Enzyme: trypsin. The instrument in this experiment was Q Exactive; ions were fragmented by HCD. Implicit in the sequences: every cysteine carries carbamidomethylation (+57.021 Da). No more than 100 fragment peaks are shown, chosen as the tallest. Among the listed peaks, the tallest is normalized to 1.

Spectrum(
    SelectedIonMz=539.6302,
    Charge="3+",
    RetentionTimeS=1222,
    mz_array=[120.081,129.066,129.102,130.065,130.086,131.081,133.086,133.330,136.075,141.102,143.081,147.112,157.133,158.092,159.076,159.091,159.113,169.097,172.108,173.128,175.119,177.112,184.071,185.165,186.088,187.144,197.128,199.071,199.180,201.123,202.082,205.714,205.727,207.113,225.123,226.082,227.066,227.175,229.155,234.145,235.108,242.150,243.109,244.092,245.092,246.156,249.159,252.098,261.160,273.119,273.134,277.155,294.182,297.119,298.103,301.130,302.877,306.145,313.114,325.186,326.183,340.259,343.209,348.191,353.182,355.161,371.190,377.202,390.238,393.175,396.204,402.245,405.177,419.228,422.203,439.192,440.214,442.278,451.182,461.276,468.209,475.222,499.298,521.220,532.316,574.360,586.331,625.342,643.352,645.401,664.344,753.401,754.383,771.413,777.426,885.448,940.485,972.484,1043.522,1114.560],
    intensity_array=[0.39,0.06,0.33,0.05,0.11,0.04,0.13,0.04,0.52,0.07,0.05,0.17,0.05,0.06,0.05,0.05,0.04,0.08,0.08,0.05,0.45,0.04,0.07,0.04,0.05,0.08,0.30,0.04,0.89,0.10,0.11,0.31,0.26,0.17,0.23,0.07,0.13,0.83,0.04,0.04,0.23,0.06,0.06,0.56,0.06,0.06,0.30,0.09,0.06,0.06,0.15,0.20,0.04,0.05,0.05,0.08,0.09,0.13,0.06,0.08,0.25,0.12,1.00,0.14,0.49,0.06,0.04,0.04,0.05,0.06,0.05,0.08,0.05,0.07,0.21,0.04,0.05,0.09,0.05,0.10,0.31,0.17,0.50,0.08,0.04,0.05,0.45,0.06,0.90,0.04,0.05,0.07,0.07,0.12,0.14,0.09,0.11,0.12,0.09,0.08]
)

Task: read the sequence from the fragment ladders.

A neutral mass of 1615.869 Da follows from the precursor at m/z 539.6302 with charge 3+.

The y ions, taken from the C-terminus, build up from water plus a proton (19.018):
y1 175.119: +156.101 = R
y2 246.156: +71.037 = A
y3 343.209: +97.053 = P
y4 442.278: +99.069 = V
y5 499.298: +57.020 = G
y6 586.331: +87.033 = S
y7 643.352: +57.021 = G
y8 771.413: +128.061 = Q
y9 885.448: +114.035 = N
y10 972.484: +87.036 = S
y11 1043.522: +71.038 = A
y12 1114.560: +71.038 = A
From the end of the y ladder to the whole peptide (MH+): 502.32 = a gap, not read here

b series, reading in from the N-terminus, initial value a proton (1.007):
b2 227.175: +226.168 = tentatively L/I + L/I
b3 340.259: +113.084 = L/I
b5 574.360: +234.101 = a gap (could be A + Y, or F + S, or H + P, in either order)
b6 645.401: +71.041 = A

Between the cleavages of b 340.259 and y 1114.560, by the precursor mass: 163.06 = Y

Partial sequence: [226.168 Da]LYAASNQGSGVPAR. Mass does not tell L from I, so L stands for either.

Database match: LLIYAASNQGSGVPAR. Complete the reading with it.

The gap of 226.168 is LL, calculated 226.168.
Its calculated mass is 1615.868 Da, and the precursor gives 1615.869.

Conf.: 99%
Peak annotations:
ion	m/z
AS-CO internal	131.081
immonium Y	136.075
PA-CO internal	141.102
AA internal	143.081
y1-NH3	158.092
AS internal	159.076
PA internal	169.097
y3++	172.108
y1	175.119
SN-H2O internal	184.071
QG internal	186.088
VP internal	197.128
a2	199.180
SN internal	202.082
YA-CO internal	207.113
b2	227.175
YA internal	235.108
NQ internal	243.109
y2	246.156
IY-CO internal	249.159
ASN internal	273.119
IY internal	277.155
YAA internal	306.145
GVPA internal	325.186
y3-NH3	326.183
b3	340.259
y3	343.209
IYA internal	348.191
y8-H2O++	377.202
LIY internal	390.238
YAAS internal	393.175
IYAA internal	419.228
y4	442.278
LIYA internal	461.276
y5	499.298
b5	574.360
y6	586.331
y7-H2O	625.342
y7	643.352
b6	645.401
y8-H2O	753.401
y8-NH3	754.383
y8	771.413
y9	885.448
y10	972.484
y11	1043.522
y12	1114.560